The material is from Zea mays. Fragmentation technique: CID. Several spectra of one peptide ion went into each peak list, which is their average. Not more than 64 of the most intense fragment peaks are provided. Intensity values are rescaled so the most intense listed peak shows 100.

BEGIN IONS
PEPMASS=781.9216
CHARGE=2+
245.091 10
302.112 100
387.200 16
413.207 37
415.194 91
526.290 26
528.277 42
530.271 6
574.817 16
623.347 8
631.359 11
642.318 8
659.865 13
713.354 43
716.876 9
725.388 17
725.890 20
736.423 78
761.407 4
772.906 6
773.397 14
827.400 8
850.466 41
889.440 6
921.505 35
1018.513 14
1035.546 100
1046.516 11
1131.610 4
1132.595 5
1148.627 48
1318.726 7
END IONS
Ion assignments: 413.207 = y3 +HEK | 526.290 = y4 +I | 736.423 = y6 +PI | 850.466 = y7 +N | 921.505 = y8 +A | 1035.546 = y9 +N | 1148.627 = y10 +I | 574.817 = y10^2 | 631.359 = y11^2 +L | 1318.726 = y12 +G | 659.865 = y12^2 | 725.388 = y13^2 +M | 245.091 = b2 +[+42.0106]-AM | 302.112 = b3 +G | 415.194 = b4 +L | 528.277 = b5 +I | 642.318 = b6 +N | 713.354 = b7 +A | 827.400 = b8 +N | 1018.513 = y9-NH3 | 1131.610 = y10-NH3 | 716.876 = y13-NH3^2 | 1132.595 = b11-H2O | 387.200 = a4 | 772.906 = precursor-H2O^2 | 773.397 = precursor-NH3^2 | 725.890 = y13^2 13C
Ranked matches:
  [+42.0106]-AMGLINANPIIHEK | confident, 99%
Theoretical neutral mass: 1561.8286 Da